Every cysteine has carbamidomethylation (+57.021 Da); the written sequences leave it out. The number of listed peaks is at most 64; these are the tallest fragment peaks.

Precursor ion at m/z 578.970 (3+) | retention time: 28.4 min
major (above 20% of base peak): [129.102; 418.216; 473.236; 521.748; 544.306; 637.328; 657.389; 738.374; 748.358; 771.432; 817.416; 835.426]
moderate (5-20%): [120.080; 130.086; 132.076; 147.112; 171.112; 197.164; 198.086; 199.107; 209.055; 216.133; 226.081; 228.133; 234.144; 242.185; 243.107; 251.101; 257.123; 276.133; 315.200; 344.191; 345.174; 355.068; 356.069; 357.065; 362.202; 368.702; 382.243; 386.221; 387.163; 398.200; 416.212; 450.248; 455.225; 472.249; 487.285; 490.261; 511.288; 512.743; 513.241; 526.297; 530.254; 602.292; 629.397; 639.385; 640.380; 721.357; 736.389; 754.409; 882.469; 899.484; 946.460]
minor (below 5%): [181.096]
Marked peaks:
147.11: y1 +K
234.14: y2 +S
362.20: y3 +Q
490.26: y4 +Q
637.33: y5 +F
738.37: y6 +T
835.43: y7 +P
418.22: y7^2
242.19: b2 +KL
487.29: b5 +GTS
544.31: b6 +G
657.39: b7 +L
771.43: b8 +N
386.22: b8^2
899.48: b9 +Q
450.25: b9^2
129.10: y1-18
130.09: y1-17
216.13: y2-18
344.19: y3-18
345.17: y3-17
472.25: y4-18
473.24: y4-17
817.42: y7-18
946.46: y8-17
382.24: b4-18
526.30: b6-18
639.39: b7-18
754.41: b8-17
882.47: b9-17
629.40: a7
171.11: internal LG
181.10: internal PT-18
199.11: internal PT
228.13: internal LN
243.11: internal NQ
257.12: internal QQ
276.13: internal FQ
602.29: internal PTFQQ
120.08: imm(F)
Likeliest peptide: KLGTSGLNQPTFQQSK picked at isotope +1 (prob. 0.85); else none of these (prob. 0.15)
Backbone bonds with an ion: 12 of 15; From protein: CCR4-NOT transcription complex subunit 1 (CNOT1, A5YKK6); Residues: 808-823; Measured neutral mass: 1733.888 Da (M+1 peak); Order not shown by the fragments: K1-L2, G3-S5

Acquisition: organism=Homo sapiens. Digestion enzyme: trypsin. The fragments were produced by HCD.